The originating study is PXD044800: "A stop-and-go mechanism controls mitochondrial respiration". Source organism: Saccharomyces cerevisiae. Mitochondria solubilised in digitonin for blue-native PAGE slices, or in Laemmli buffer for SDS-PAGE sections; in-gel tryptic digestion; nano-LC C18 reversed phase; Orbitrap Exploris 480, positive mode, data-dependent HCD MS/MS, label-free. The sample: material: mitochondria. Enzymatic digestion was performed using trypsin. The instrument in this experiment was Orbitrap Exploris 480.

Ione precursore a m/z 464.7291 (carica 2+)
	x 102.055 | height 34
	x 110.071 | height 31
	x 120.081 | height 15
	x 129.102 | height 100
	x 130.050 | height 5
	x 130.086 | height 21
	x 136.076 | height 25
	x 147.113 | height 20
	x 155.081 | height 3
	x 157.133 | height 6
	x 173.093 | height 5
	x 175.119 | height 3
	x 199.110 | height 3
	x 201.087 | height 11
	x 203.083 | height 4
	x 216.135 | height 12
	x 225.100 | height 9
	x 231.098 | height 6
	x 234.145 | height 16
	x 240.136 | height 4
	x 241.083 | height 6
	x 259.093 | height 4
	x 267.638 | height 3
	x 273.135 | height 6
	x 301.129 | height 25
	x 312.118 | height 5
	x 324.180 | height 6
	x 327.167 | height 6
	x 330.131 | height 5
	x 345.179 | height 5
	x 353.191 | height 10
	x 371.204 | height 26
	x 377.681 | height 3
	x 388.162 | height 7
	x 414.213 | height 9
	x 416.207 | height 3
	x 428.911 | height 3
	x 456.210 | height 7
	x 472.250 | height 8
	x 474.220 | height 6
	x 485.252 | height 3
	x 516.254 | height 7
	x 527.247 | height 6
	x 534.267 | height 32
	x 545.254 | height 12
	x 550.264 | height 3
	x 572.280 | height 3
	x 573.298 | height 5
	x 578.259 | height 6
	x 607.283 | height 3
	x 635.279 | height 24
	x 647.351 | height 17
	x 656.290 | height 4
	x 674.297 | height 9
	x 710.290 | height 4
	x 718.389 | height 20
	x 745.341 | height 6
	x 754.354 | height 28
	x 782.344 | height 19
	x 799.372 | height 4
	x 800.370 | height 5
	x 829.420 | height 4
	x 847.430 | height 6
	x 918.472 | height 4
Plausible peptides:
  YREEGFK (prob. 85%)
  another sequence or form (prob. 15%)
Formula: C42H61N11O13
Error: -1.5 ppm
Share of listed intensity explained: 42%
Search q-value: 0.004
Species: Saccharomyces cerevisiae
Neutral mass: 927.444 Da
Peptide ends: one end was not made by the enzyme
Marked peaks:
	x 102.055 | height 34 | annotation Imm-E
	x 110.071 | height 31 | annotation unknown
	x 120.081 | height 15 | annotation Imm-F
	x 129.102 | height 100 | annotation y1-H2O
	x 130.050 | height 5 | annotation unknown
	x 130.086 | height 21 | annotation y1-NH3
	x 136.076 | height 25 | annotation Imm-Y
	x 147.113 | height 20 | annotation y1
	x 155.081 | height 3 | annotation unknown
	x 157.133 | height 6 | annotation unknown
	x 173.093 | height 5 | annotation unknown
	x 175.119 | height 3 | annotation unknown
	x 199.110 | height 3 | annotation unknown
	x 201.087 | height 11 | annotation unknown
	x 203.083 | height 4 | annotation unknown
	x 216.135 | height 12 | annotation unknown
	x 225.100 | height 9 | annotation unknown
	x 231.098 | height 6 | annotation unknown
	x 234.145 | height 16 | annotation unknown
	x 240.136 | height 4 | annotation unknown
	x 241.083 | height 6 | annotation unknown
	x 259.093 | height 4 | annotation unknown
	x 267.638 | height 3 | annotation unknown
	x 273.135 | height 6 | annotation unknown
	x 301.129 | height 25 | annotation unknown
	x 312.118 | height 5 | annotation unknown
	x 324.180 | height 6 | annotation unknown
	x 327.167 | height 6 | annotation unknown
	x 330.131 | height 5 | annotation unknown
	x 345.179 | height 5 | annotation unknown
	x 353.191 | height 10 | annotation unknown
	x 371.204 | height 26 | annotation unknown
	x 377.681 | height 3 | annotation unknown
	x 388.162 | height 7 | annotation unknown
	x 414.213 | height 9 | annotation unknown
	x 416.207 | height 3 | annotation unknown
	x 428.911 | height 3 | annotation unknown
	x 456.210 | height 7 | annotation parent-NH3++
	x 472.250 | height 8 | annotation unknown
	x 474.220 | height 6 | annotation unknown
	x 485.252 | height 3 | annotation unknown
	x 516.254 | height 7 | annotation unknown
	x 527.247 | height 6 | annotation unknown
	x 534.267 | height 32 | annotation unknown
	x 545.254 | height 12 | annotation unknown
	x 550.264 | height 3 | annotation a4
	x 572.280 | height 3 | annotation unknown
	x 573.298 | height 5 | annotation unknown
	x 578.259 | height 6 | annotation b4
	x 607.283 | height 3 | annotation a5
	x 635.279 | height 24 | annotation b5
	x 647.351 | height 17 | annotation unknown
	x 656.290 | height 4 | annotation unknown
	x 674.297 | height 9 | annotation unknown
	x 710.290 | height 4 | annotation unknown
	x 718.389 | height 20 | annotation unknown
	x 745.341 | height 6 | annotation unknown
	x 754.354 | height 28 | annotation a6
	x 782.344 | height 19 | annotation b6
	x 799.372 | height 4 | annotation unknown
	x 800.370 | height 5 | annotation unknown
	x 829.420 | height 4 | annotation unknown
	x 847.430 | height 6 | annotation unknown
	x 918.472 | height 4 | annotation unknown